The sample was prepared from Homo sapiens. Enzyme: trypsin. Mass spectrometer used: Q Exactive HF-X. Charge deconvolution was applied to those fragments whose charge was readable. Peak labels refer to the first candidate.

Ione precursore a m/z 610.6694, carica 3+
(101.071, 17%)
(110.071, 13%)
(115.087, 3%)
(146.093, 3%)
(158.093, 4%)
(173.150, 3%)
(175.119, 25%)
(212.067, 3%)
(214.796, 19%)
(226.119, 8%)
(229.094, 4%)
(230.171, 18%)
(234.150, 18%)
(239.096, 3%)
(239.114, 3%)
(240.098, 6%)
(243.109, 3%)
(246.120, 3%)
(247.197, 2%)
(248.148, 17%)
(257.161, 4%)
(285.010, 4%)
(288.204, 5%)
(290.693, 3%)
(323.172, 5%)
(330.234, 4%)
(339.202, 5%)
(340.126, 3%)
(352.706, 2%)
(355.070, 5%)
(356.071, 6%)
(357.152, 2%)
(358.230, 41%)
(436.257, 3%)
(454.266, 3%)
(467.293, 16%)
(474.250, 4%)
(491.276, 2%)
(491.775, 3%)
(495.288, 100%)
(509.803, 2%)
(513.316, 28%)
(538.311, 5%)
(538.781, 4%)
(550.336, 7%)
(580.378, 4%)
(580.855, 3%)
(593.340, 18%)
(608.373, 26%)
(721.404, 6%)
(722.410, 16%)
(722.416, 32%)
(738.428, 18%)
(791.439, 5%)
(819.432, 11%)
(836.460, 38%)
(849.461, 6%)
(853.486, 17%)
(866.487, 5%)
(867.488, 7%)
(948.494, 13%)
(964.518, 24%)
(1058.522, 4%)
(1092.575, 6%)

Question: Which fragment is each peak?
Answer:
- y1, 175.119
- y2, 288.204
- y4, 513.316
- y4^2+, 257.161
- y6, 738.428
- y7, 866.487
- b1, 358.230
- b2, 495.288
- b2^2+, 248.148
- b3, 608.373
- b4, 722.416
- b5, 836.460
- b6, 964.518
- b7, 1092.575
- y1-NH3, 158.093
- y5-NH3, 593.340
- y6-NH3, 721.404
- y7-NH3, 849.461
- b4-H2O^2+, 352.706
- b5-NH3, 819.432
- b6-NH3^2+, 474.250
- a1, 330.234
- a2, 467.293
- a3, 580.378
- internal QP, 226.119
- internal NN, 229.094
- internal NQ, 243.109
- internal QPP, 323.172
- internal PQL, 339.202
- internal NNQ, 357.152
- internal PPQL, 436.257
- imm. Q, 101.071
- imm. H, 110.071
- cleaved tag, 230.171

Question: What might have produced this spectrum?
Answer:
#1 [TMT6plex]-QHINNQQQPPQLR: 0.99

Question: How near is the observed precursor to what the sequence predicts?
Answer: The calculated m/z equals 610.6692; accordingly, the error equals +0.2 ppm.

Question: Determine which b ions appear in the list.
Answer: b1, b2, b3, b4, b5, b6 and b7.